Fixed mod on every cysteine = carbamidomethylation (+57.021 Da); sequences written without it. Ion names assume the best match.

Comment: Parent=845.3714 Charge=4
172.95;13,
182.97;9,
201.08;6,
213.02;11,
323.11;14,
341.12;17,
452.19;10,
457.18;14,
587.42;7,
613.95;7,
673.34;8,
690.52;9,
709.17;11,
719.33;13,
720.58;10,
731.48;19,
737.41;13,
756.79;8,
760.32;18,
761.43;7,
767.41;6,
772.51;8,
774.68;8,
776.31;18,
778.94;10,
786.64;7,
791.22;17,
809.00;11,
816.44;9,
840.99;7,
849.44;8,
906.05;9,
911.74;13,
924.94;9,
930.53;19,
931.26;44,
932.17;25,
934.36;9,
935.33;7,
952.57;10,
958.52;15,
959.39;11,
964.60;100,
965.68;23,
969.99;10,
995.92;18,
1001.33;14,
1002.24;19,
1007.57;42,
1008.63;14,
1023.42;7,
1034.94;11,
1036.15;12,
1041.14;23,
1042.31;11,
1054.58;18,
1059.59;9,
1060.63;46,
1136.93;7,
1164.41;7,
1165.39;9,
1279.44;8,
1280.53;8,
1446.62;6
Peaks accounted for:
y4	457.18
y6 +SE	673.34
y7 +S	760.32
y9 +SS	934.36
y11 +ET	1164.41
y12 +D	1279.44
y17(2+)	969.99
y18(2+) +E	1034.94
y24(3+)	911.74
y26(2+) +TG	1446.62
y26(3+)	964.60
y27(3+) +E	1007.57
b2 +EA	201.08
b2-H2O	182.97
b4-H2O	341.12
a2	172.95
b11 or y29(3+)	1060.63
y7 iso1	761.43
y9 iso1	935.33
y12 iso1	1280.53
Peptide: EAGTETGGENNDK[Label:13C(6)15N(2)]EEEEK[Label:13C(6)15N(2)]K[Label:13C(6)15N(2)]DETSSSSEANSR[Label:13C(6)15N(4)]
Conf.: 0.99
Modifications: a heavy SILAC label on K13, a heavy SILAC label on K18, a heavy SILAC label on K19 and a heavy SILAC label on R31
Monoisotopic mass: 3377.4552 Da
Precursor mass error: +0.4 ppm
Share of listed intensity explained: 39%
Precursor neutral mass: 3377.456 Da
Residues whose order the peaks leave open: E1-A2, G3-T4, T6-G7, G8-K13, E15-K19, E21-T22, S26-E27, A28-R31

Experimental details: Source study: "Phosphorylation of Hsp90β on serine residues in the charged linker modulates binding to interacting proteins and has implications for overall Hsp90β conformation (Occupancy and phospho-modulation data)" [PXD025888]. The sample originates from Homo sapiens. Instrument used: Orbitrap Fusion. Fragment tolerance: 0.5 m/z.